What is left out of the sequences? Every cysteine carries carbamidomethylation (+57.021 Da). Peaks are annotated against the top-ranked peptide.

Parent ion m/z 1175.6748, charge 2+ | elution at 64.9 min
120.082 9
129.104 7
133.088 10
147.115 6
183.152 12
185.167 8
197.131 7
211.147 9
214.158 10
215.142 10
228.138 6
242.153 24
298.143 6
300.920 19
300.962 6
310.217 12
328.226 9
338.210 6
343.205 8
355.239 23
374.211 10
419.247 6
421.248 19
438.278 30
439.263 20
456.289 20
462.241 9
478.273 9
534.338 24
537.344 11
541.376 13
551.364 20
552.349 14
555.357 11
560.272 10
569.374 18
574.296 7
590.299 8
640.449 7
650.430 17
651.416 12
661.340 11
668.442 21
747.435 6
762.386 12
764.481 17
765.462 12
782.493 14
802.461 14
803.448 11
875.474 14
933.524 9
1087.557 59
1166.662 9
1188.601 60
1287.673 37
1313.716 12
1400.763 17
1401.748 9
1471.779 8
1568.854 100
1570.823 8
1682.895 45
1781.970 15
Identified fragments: 147.115 [y1]; 462.241 [y3]; 590.299 [y4]; 661.340 [y5]; 762.386 [y6]; 875.474 [y7]; 1087.557 [y9]; 1188.601 [y10]; 1287.673 [y11]; 1400.763 [y12]; 1568.854 [y14]; 1682.895 [y15]; 1781.970 [y16]; 242.153 [b2]; 355.239 [b3]; 456.289 [b4]; 569.374 [b5]; 668.442 [b6]; 782.493 [b7]; 129.104 [y1-H2O]; 338.210 [b3-NH3]; 438.278 [b4-H2O]; 439.263 [b4-NH3]; 551.364 [b5-H2O]; 552.349 [b5-NH3]; 650.430 [b6-H2O]; 651.416 [b6-NH3]; 764.481 [b7-H2O]; 765.462 [b7-NH3]; 214.158 [a2]; 541.376 [a5]; 640.449 [a6]; 1166.662 [p-H2O++]; 197.131 [internal LT-H2O]; 215.142 [internal LT]; 310.217 [internal LLT-H2O]; 328.226 [internal LLT]
Peptide candidates:
* QLLTLVNPALVTPDLTAQWEK (99%)
PTMs: none | Molecular formula: C108H176N26O32 | Calculated mass: 2349.2944 Da | Mass error: +17.3 ppm | Backbone bonds with an ion: 16 of 20 | Source protein: DNA topoisomerase (RAK27_06545, A0AAW9JPC2) | Position in protein: 512-532 | Species: Carnobacterium maltaromaticum | Neutral mass: 2349.335 Da | Residues the ladder does not order: Q1-L2, P8-A9, P13-D14, W19-E20

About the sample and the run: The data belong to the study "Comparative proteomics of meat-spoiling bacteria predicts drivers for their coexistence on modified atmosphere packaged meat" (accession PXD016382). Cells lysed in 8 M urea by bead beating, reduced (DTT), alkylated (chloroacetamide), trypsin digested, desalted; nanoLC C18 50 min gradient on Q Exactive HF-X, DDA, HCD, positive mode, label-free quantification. Conditions of this sample: material: bacterial cells; medium: meat simulation medium; time: exponential growth phase. The digesting enzyme was trypsin. Which instrument and fragmentation? Q Exactive HF-X and HCD.